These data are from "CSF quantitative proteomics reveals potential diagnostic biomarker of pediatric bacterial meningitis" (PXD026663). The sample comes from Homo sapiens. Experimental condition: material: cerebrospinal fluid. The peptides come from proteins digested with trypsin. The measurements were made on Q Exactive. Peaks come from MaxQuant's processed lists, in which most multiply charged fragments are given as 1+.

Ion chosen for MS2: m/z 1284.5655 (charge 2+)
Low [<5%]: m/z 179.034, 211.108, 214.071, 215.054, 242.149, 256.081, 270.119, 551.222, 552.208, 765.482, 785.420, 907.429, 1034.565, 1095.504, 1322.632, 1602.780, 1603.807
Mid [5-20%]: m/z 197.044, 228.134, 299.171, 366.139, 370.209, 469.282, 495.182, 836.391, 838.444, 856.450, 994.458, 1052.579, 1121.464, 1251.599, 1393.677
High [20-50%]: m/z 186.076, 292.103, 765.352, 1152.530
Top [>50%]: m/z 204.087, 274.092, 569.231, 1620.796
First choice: VQAAVGTSAAPVPSDNH with O-linked sugar of composition HexNAc1Hex1NeuAc2 (+947.323 Da); the site is not settled
How sure: highly likely
Peak assignments: y2+ = 270.12 | y5+ = 569.23 | y7+ = 765.35 | y8+ = 836.39 | y9+ = 907.43 | y10+ = 994.46 | y11+ = 1095.50 | y12+ = 1152.53 | y13+ = 1251.60 | y14+ = 1322.63 | y15+ = 1393.68 | b2+ = 228.13 | b3+ = 299.17 | b4+ = 370.21 | b5+ = 469.28 | b9+ = 785.42 | b10+ = 856.45 | b12+ = 1052.58 | y5-H2O+ = 551.22 | y5-NH3+ = 552.21 | b2-NH3+ = 211.11 | b10-H2O+ = 838.44 | b12-H2O+ = 1034.57 | oxonium HexNAc-H2O = 186.08 | oxonium HexNAc = 204.09 | oxonium NeuAc-H2O = 274.09 | oxonium NeuAc = 292.10 | oxonium HexHexNAc = 366.14 | Y0+ = 1620.80 | internal AAV = 242.15